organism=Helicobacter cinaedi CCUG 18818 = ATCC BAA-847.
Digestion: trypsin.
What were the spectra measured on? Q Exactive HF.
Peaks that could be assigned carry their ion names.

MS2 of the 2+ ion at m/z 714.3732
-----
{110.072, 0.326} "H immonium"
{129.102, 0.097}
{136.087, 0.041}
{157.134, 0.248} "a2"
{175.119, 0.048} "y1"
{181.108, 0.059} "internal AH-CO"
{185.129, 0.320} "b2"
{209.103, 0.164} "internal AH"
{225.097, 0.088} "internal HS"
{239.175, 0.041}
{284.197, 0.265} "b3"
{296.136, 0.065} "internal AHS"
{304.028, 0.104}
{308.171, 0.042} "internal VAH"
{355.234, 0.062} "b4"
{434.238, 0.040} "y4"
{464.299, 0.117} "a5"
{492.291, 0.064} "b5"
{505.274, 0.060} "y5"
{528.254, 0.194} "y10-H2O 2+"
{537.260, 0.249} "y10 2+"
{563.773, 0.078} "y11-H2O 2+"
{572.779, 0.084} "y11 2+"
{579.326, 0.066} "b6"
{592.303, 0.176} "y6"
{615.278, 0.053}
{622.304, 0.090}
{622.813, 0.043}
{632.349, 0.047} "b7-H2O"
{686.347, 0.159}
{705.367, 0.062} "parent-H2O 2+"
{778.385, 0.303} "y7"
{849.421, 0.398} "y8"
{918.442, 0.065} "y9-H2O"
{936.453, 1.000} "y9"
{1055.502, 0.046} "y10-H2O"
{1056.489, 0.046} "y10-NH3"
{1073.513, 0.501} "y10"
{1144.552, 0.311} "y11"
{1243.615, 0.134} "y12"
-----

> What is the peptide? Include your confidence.
AIVAHSAWSATTGR [0.99]